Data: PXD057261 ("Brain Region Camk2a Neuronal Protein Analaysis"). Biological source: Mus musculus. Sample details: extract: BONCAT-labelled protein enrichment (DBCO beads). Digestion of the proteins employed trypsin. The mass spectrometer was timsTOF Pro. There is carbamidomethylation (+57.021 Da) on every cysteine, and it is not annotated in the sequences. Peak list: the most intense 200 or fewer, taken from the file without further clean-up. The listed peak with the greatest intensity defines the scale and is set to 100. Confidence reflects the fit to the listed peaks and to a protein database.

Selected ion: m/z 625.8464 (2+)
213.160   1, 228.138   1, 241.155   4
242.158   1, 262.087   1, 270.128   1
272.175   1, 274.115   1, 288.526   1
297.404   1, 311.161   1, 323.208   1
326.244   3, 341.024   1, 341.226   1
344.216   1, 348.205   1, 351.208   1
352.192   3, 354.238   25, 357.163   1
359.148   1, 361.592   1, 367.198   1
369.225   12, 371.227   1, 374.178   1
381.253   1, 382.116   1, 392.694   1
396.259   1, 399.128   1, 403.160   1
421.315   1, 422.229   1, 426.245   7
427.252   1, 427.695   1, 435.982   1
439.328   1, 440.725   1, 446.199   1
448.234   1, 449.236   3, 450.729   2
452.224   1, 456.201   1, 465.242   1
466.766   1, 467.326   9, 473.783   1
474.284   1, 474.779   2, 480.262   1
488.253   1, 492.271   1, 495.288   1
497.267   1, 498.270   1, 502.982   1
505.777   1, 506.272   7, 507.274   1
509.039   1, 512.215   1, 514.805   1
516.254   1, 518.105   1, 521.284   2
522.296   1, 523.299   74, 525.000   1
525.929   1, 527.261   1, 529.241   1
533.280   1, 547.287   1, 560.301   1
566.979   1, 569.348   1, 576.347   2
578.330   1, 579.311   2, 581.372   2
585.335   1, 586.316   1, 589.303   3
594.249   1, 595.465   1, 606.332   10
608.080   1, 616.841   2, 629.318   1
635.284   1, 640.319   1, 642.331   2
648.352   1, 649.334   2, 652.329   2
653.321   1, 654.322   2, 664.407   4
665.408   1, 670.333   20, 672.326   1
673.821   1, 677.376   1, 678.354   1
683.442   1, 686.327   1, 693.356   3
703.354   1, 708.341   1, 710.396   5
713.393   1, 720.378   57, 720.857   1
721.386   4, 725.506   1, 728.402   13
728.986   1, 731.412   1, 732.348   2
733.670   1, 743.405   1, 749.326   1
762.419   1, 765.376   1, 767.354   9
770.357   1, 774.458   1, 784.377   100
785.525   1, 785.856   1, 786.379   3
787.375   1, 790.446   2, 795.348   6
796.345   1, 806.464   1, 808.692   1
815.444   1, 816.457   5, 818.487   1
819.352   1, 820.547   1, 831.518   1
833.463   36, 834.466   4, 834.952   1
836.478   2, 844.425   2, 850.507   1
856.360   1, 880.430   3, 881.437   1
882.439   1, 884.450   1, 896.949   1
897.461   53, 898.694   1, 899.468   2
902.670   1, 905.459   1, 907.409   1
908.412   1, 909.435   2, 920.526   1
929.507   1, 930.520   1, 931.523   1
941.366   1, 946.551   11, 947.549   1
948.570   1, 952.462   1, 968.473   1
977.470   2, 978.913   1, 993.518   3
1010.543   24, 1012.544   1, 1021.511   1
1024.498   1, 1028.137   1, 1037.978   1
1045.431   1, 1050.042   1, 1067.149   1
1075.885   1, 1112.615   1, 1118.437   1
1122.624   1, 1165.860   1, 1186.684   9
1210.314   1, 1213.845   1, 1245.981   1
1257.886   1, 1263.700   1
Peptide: [+27.9949]-LVLLNM[+15.9949]PGPPR 90%
Modifications: formylation on the N-terminus and oxidation on M6 | Precursor error: -5.6 ppm | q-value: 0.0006 | Stretches of unproven order: L1-V2, P10-R11
Identified fragments: 272.175: y2 | 369.225: y3 | 426.245: y4 | 523.299: y5 | 670.333: y6 | 784.377: y7 | 392.694: y7^2+ | 897.461: y8 | 449.236: y8^2+ | 1010.543: y9 | 505.777: y9^2+ | 241.155: b2 | 354.238: b3 | 467.326: b4 | 581.372: b5 | 728.402: b6 | 352.192: y3-NH3 | 506.272: y5-NH3 | 606.332: y6-CH4SO | 720.378: y7-CH4SO | 767.354: y7-NH3 | 833.463: y8-CH4SO | 880.430: y8-NH3 | 440.725: y8-NH3^2+ | 946.551: y9-CH4SO | 993.518: y9-NH3 | 497.267: y9-NH3^2+ | 664.407: b6-CH4SO | 710.396: b6-H2O | 213.160: a2 | 326.244: a3 | 439.328: a4 | 616.841: precursor-H2O^2+ | 262.087: internal-NM[+15.9949] | 488.253: internal-LLNM[+15.9949] | 242.158: b2 13C | 427.252: y4 13C | 507.274: y5-NH3 13C | 665.408: b6-CH4SO 13C | 721.386: y7-CH4SO 13C | 834.466: y8-CH4SO 13C | 881.437: y8-NH3 13C | 947.549: y9-CH4SO 13C